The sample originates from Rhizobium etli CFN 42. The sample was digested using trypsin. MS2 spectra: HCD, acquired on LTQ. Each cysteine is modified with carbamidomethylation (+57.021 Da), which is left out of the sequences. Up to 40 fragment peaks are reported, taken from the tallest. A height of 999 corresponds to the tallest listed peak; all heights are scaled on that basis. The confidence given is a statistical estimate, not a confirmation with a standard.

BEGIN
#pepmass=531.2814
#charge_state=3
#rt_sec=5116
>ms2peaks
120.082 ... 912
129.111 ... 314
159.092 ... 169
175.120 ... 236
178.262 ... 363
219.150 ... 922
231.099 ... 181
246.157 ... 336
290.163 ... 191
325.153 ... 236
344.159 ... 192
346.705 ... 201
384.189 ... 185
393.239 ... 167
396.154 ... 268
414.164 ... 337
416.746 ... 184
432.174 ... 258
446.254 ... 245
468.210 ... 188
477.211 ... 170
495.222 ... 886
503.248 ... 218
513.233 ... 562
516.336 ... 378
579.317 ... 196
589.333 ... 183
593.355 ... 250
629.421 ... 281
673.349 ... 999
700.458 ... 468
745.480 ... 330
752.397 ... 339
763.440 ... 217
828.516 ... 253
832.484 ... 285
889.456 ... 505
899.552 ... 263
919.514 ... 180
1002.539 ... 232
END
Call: FVSQQIHYTLEAR (almost certain)
Formula: C72H110N20O21; Theoretical neutral mass: 1590.8154 Da; Intensity explained: 37%; Cleavages seen: 7 of 12; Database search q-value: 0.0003; Order not shown by the fragments: F1-V2, S3-Q5, T9-E11
Peak identities: {"y11^2": 673.349, "a2": 219.150, "immonium F": 120.082, "y7": 889.456, "y6": 752.397, "y2": 246.157, "y1": 175.120, "y8": 1002.539, "int. SQQ": 344.159, "y5": 589.333}